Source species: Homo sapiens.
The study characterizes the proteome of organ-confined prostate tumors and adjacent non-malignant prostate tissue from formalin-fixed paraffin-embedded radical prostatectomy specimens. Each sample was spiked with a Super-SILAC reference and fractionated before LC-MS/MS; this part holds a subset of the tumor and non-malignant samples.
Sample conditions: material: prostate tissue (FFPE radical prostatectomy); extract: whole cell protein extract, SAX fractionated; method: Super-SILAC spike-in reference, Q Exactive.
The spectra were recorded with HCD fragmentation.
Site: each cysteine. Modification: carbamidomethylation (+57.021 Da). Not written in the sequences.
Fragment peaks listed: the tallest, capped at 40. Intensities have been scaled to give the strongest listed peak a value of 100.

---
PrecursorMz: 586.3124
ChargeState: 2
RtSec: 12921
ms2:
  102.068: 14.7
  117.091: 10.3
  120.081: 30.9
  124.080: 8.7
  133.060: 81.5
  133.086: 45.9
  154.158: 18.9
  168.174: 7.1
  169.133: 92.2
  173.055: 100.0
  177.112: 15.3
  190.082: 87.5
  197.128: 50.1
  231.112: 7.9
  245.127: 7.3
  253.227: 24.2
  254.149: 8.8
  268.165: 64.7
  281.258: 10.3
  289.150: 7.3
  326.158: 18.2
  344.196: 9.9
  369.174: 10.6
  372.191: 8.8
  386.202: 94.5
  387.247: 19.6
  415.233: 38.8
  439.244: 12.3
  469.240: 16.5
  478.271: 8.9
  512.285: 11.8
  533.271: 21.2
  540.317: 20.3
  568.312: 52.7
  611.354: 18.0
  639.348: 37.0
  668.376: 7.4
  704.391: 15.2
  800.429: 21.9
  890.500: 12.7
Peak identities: 133.06 y1 +N | 190.08 y2 +G | 289.15 y3 +V | 386.20 y4 +P | 533.27 y5 +F | 800.43 y8 +PVA | 372.19 b3 +[-17.0265]-QFL | 469.24 b4 +P | 568.31 b5 +V | 639.35 b6 +A | 173.06 y2-NH3 | 369.17 y4-NH3 | 231.11 a2 | 344.20 a3 | 540.32 a5 | 611.35 a6 | 169.13 internal PV-CO | 197.13 internal PV | 245.13 internal FP | 254.15 internal PVG | 268.17 internal PVA | 415.23 internal PVAF | 512.29 internal PVAFP | 120.08 Imm-F
Candidates, best first:
  [-17.0265]-QFLPVAFPVGN 99%
PTMs: cyclisation to pyroglutamate on the N-terminus; Precursor error: +2.5 ppm; Matched intensity: 78%; Protein match: Endoplasmic reticulum transmembrane helix translocase (ATP13A1, Q9HD20); Precursor neutral mass: 1170.610 Da; Residues whose order the peaks leave open: Q1-L3